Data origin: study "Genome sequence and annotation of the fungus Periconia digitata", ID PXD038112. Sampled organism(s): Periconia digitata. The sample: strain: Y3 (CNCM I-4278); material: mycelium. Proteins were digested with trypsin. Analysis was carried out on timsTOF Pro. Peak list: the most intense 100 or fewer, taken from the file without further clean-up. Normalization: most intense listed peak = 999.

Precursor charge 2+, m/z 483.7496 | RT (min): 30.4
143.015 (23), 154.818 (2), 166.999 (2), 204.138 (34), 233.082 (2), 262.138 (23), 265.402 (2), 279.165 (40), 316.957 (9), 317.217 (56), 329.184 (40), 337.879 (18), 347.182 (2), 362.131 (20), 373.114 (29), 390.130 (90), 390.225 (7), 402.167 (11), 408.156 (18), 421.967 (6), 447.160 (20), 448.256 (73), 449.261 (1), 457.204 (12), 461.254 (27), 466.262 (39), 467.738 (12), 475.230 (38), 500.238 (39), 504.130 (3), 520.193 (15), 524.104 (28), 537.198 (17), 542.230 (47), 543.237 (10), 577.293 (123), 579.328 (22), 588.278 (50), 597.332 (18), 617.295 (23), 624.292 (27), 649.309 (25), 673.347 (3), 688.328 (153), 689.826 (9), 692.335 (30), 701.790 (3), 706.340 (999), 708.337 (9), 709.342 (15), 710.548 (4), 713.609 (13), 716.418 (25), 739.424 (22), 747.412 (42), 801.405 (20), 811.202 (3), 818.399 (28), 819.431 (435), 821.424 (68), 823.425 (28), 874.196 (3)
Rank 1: FLEEMLGK
Probability: 99%
PTMs: none | Molecular formula: C44H71N9O13S | Error: -4.7 ppm | Matched intensity: 67% | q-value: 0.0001 | Protein: glutathione transferase (PDIGIT_LOCUS9699, A0A9W4UIH4) | Organism: Periconia digitata | Residues the ladder does not order: G7-K8
Fragment annotation: y2 = 204.138, y3 = 317.217, int EEM = 390.130, y4 = 448.256, y4 iso1 = 449.261, prec-NH3²⁺ = 475.230, y5 = 577.293, y6-H2O = 688.328, y6 = 706.340, y7-H2O = 801.405, y7 = 819.431